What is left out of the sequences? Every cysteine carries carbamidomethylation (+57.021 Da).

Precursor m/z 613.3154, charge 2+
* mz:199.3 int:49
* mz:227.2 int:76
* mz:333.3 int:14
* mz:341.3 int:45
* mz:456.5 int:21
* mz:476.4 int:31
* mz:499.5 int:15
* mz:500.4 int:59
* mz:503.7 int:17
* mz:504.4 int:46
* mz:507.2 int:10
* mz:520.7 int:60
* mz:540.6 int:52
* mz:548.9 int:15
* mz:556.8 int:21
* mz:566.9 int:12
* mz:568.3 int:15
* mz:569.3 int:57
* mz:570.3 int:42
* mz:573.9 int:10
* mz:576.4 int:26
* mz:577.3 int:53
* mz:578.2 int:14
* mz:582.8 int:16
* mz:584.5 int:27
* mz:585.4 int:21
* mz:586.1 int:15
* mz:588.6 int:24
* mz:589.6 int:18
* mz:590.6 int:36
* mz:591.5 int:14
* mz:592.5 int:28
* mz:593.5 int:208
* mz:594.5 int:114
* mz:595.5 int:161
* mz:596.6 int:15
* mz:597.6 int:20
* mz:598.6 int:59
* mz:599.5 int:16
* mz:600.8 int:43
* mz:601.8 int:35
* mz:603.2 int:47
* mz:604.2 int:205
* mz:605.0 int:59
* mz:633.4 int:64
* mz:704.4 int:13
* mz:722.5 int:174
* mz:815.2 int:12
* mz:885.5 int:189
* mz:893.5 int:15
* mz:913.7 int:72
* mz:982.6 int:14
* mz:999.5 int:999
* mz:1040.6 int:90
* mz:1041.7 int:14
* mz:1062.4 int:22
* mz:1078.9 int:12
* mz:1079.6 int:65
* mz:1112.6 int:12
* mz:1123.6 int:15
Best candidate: IINYEPYWK (firm, 99%)
Elemental formula: C61H84N12O15 | Precursor error: -1.4 ppm | Share of listed intensity explained: 61% | Bond coverage: 7 of 8 | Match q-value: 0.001 | Species: Saccharomyces cerevisiae | Observed mass: 1224.616 Da | Residues the ladder does not order: P6-Y7
Peak annotations:
- 199.3: a2
- 227.2: b2
- 333.3: y2
- 341.3: b3
- 476.4: a4
- 500.4: y7++
- 504.4: b4
- 556.8: y8++
- 576.4: y4-NH3
- 593.5: y4
- 604.2: parent-H2O++
- 633.4: b5
- 722.5: y5
- 885.5: y6
- 893.5: b7
- 999.5: y7
- 1079.6: b8

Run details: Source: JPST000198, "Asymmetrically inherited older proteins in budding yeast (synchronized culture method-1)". The biological source of the sample is Saccharomyces cerevisiae. Sample conditions: material: mother cells; treatment: alpha-factor synchronization; time: one cell cycle after G1 release; fraction: fraction 12. The enzyme used for digestion was trypsin. For these measurements the instrument was LTQ Orbitrap. Expect fragment mass errors of up to 0.5 m/z.